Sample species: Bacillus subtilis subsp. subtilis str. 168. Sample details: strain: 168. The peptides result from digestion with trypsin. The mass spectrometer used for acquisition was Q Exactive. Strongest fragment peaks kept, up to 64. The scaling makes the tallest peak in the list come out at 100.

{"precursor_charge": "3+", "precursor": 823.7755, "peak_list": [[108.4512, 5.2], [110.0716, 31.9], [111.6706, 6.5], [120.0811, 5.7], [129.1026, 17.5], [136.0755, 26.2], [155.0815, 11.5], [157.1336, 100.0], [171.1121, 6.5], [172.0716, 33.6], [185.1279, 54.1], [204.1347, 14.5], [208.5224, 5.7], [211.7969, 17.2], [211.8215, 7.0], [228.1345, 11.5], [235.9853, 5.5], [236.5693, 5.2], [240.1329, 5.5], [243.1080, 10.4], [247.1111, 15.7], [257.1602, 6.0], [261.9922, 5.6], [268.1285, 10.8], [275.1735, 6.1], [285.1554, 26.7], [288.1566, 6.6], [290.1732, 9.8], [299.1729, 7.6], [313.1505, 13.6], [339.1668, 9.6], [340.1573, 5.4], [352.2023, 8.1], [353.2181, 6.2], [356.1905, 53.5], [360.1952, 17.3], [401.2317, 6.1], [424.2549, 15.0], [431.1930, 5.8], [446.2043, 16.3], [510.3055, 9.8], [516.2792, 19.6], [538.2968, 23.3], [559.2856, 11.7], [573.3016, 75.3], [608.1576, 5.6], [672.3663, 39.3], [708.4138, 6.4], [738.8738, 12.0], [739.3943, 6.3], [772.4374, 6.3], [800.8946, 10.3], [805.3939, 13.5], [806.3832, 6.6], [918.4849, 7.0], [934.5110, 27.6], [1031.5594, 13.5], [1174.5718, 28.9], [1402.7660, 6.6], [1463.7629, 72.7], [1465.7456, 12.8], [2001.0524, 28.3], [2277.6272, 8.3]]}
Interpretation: ALNGISVTIHPGEFVYVVGPSGAGK
How sure: 0.99
Close rivals: none
Theoretical neutral mass: 2468.3064 Da
Explained intensity: 71%
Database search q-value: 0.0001
Precursor neutral mass: 2468.305 Da
Residues the ladder does not order: A1-L2, S6-I9, P11-V15, Y16-V17, P20-G22, G24-K25
Fragment ions: 110.0716 immonium H, 120.0811 immonium F, 129.1026 y_1-18, 136.0755 immonium Y, 155.0815 internal PG, 157.1336 a_2, 171.1121 internal GI, 172.0716 internal NG, 185.1279 b_2, 204.1347 y_2, 228.1345 internal LN, 257.1602 y_3-18, 275.1735 y_3, 285.1554 internal LNG, 288.1566 internal SVT, 299.1729 b_3, 313.1505 internal PSGA, 339.1668 b_4-17, 352.2023 internal TIH, 353.2181 internal VVGP, 356.1905 b_4, 431.1930 internal PGEF, 516.2792 y_6, 538.2968 b_6-18, 573.3016 y_7, 672.3663 y_8, 739.3943 b_8-17, 800.8946 y_16^2, 934.5110 y_10, 1463.7629 y_15, 2001.0524 y_20